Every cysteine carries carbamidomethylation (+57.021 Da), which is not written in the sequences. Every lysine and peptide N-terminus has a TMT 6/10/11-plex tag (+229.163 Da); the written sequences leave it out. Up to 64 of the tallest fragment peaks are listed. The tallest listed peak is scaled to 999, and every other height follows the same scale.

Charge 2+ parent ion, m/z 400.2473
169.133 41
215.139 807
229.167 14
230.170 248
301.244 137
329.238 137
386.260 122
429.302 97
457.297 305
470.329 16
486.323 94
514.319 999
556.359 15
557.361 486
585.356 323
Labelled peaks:
215.139	y2 +PV
329.238	b1 +V
386.260	b2 +G
457.297	b3 +A
514.319	b4 +G
585.356	b5 +A
301.244	a1
429.302	a3
486.323	a4
557.361	a5
230.170	cleaved tag
Peptide matches: {"VGAGAPV": "98%"}
Modifications: only the fixed ones
Theoretical neutral mass: 798.4802 Da
Mass error: -0.2 ppm
Neutral mass: 798.480 Da
Cleavage: one end was not made by the enzyme
Residues whose order the peaks leave open: P6-V7

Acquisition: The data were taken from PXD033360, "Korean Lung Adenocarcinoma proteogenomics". Species: Homo sapiens. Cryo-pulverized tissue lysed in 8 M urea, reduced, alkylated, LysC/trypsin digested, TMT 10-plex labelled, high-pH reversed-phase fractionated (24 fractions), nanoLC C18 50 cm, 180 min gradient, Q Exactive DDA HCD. Conditions of this sample: material: lung tissue; clinical group: never-smoker lung adenocarcinoma without EGFR or ALK alteration; extract: tryptic peptides, high-pH reversed-phase fraction, global proteome; fraction: 13. Peptides were produced with trypsin as the protease. Run on Q Exactive, fragmented with HCD.